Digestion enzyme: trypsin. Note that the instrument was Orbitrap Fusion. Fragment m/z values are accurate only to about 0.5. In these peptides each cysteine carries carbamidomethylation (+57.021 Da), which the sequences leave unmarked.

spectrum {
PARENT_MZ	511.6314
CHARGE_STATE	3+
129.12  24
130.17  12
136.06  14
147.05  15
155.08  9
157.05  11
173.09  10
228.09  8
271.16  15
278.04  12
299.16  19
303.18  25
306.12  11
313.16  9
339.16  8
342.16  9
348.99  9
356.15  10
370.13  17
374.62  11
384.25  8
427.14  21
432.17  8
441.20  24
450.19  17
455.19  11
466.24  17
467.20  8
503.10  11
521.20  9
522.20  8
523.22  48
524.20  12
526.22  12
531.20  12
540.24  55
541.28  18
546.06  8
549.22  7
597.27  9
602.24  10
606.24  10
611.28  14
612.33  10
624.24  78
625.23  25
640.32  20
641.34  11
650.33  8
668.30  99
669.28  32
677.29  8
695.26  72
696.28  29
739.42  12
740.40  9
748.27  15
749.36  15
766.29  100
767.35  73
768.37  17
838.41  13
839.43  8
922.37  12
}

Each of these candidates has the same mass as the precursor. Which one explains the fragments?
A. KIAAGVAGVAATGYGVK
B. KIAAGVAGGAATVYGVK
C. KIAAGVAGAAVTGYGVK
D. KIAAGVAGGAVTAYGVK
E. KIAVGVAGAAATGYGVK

Result: A, KIAAGVAGVAATGYGVK. A count of matched b and y ions gives 20 for A, 13 for B, 18 for C, 13 for D and 16 for E.

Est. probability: 99%
Peak labels:
- 136.06: Imm-Y
- 147.05: y1
- 157.05: b3++
- 228.09: y2-H2O
- 303.18: y3
- 306.12: b7++
- 313.16: b3
- 356.15: a4
- 384.25: b4 or b9++
- 441.20: b5
- 455.19: b11++
- 466.24: y4
- 523.22: y5
- 524.20: y5 isotope
- 540.24: b6
- 541.28: b6 isotope
- 606.24: y6-H2O
- 611.28: b7
- 624.24: y6
- 625.23: y6 isotope
- 650.33: b8-H2O
- 668.30: b8
- 669.28: b8 isotope
- 677.29: y7-H2O
- 695.26: y7
- 696.28: y7 isotope
- 766.29: y8
- 838.41: b10
- 839.43: b10 isotope
- 922.37: y10